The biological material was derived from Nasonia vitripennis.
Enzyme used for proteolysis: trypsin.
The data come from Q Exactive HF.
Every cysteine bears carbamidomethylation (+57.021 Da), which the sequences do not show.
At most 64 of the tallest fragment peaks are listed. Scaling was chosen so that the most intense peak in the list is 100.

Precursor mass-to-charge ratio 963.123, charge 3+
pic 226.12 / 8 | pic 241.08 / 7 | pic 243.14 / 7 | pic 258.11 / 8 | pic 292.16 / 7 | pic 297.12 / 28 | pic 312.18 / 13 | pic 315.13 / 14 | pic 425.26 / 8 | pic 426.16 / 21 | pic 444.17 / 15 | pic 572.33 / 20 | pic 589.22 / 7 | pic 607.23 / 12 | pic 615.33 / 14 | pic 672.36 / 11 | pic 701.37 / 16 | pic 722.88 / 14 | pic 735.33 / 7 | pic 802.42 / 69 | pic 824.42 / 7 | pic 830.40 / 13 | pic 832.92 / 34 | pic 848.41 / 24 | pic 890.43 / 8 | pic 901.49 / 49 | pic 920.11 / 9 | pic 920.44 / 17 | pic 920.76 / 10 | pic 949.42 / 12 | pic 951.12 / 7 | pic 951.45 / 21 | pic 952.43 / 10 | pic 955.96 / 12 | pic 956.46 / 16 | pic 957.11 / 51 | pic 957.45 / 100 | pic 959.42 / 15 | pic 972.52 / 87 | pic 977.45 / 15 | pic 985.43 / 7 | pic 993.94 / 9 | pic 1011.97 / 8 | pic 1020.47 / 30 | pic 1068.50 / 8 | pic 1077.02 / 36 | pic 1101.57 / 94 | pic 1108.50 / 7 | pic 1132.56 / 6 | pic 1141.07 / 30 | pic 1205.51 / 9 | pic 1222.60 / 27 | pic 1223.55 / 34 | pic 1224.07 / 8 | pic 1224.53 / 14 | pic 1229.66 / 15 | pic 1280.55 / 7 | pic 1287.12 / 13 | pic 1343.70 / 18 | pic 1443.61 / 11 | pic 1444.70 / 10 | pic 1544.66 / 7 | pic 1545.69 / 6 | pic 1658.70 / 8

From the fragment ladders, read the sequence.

The precursor appears at m/z 963.123 with charge 3+; its neutral mass is 2886.347 Da.

From a start of water plus a proton (19.018), the y ions read from the C-terminal end:
y2 312.18: +293.16 = a gap consistent with H + R
y3 425.26: +113.08 = L/I
y4 572.33: +147.07 = F
y5 701.37: +129.04 = E
y6 802.42: +101.05 = T
y7 901.49: +99.07 = V
y8 972.52: +71.03 = A
y9 1101.57: +129.05 = E
y10 1229.66: +128.09 = K
y11 1343.70: +114.04 = N
Last y -> MH+ (whole peptide): 1543.65 = an unresolved gap

The b-ion series, read from the N-terminus, with a start of 1.007 (one proton):
b? 315.13: +314.12 = a gap consistent with Q + W
b? 444.17: +129.04 = E
b? 607.23: +163.06 = Y
b? 735.33: +128.10 = K
b? 848.41: +113.08 = L/I
b? 977.45: +129.04 = E
b? 1108.50: +131.05 = M
b? 1280.55: +172.05 = a gap consistent with D + G
b? 1443.61: +163.06 = Y
b? 1544.66: +101.05 = T
b? 1658.70: +114.04 = N

Reading, N- to C-terminus: (314.12 Da)EYKLEM(172.05 Da)YTNKEAVTEFL(293.16 Da) (unresolved stretches are given as masses). L = Leu or Ile.

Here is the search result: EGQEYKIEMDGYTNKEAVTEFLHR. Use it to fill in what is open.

314.12 Da is EGQ, whose residues add up to 314.123.
172.05 Da is DG, whose residues add up to 172.048.
293.16 Da is HR, whose residues add up to 293.160.
Calculated mass 2886.349 Da; observed 2886.347 Da.

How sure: near certain
Ion assignments: y2 = 312.18, y3 = 425.26, y4 = 572.33, y5 = 701.37, y6 = 802.42, y7 = 901.49, y8 = 972.52, y9 = 1101.57, y10 = 1229.66, y10^2 = 615.33, y11 = 1343.70, y11^2 = 672.36, y12^2 = 722.88, y14^2 = 832.92, y15^2 = 890.43, y16^2 = 955.96, y17^2 = 1020.47, y18^2 = 1077.02, y19^2 = 1141.07, y20^2 = 1222.60, y21^2 = 1287.12, b3 = 315.13, b4 = 444.17, b5 = 607.23, b6 = 735.33, b7 = 848.41, b8 = 977.45, b9 = 1108.50, b11 = 1280.55, b12 = 1443.61, b13 = 1544.66, b14 = 1658.70, b17^2 = 993.94, y14-NH3^2 = 824.42, y17-NH3^2 = 1011.97, y18-NH3^2 = 1068.50, y19-NH3^2 = 1132.56, b3-H2O = 297.12, b4-H2O = 426.16, b5-H2O = 589.22, b7-H2O = 830.40, b10-H2O = 1205.51, b16-H2O^2 = 949.42, b17-NH3^2 = 985.43, b21-NH3^2 = 1223.55, p-H2O^3 = 957.11, p-NH3^3 = 957.45, int. NK = 243.14, int. QE = 258.11, int. YK = 292.16, y16^2 M+1 = 956.46